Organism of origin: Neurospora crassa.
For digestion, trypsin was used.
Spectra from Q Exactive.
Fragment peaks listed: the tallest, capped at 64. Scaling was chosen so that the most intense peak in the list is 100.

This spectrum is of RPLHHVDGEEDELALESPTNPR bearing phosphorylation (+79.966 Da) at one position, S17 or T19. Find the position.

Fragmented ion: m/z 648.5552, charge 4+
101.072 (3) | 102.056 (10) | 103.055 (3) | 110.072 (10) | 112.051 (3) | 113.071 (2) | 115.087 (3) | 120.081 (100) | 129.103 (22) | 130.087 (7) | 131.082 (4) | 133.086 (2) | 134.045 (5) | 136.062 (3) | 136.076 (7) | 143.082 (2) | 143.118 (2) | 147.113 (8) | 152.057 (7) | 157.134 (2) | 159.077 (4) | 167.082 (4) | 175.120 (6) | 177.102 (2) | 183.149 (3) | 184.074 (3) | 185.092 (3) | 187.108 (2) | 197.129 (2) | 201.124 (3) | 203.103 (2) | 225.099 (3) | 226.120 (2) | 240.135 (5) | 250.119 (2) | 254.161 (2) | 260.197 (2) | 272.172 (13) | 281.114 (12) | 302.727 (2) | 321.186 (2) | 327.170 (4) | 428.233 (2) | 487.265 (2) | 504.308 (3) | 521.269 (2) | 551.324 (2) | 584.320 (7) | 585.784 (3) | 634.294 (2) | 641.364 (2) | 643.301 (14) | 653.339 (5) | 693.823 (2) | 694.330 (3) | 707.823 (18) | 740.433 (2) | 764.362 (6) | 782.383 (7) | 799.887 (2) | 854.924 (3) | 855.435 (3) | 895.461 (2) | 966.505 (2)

With the modification on S17 there is a fit to y4 at 487.265 and y5 at 584.320; with it on T19 there is not. RPLHHVDGEEDELALES[+79.9663]PTNPR, with S17 as the site.

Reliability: 0.99
Fragment matches:
102.056 immonium E
110.072 immonium H
175.120 y1
254.161 b2
272.172 y2
321.186 b5 2+
327.170 y6-H3PO4 2+
428.233 b7 2+
487.265 y4
504.308 b4
521.269 b9 2+
584.320 y5
585.784 b10 2+
634.294 b11-H2O 2+
641.364 b5
643.301 b11 2+
653.339 y6-H3PO4
707.823 b12 2+
740.433 b6
764.362 b13 2+
782.383 y7-H3PO4
799.887 b14 2+
895.461 b8-NH3
966.505 y9-H3PO4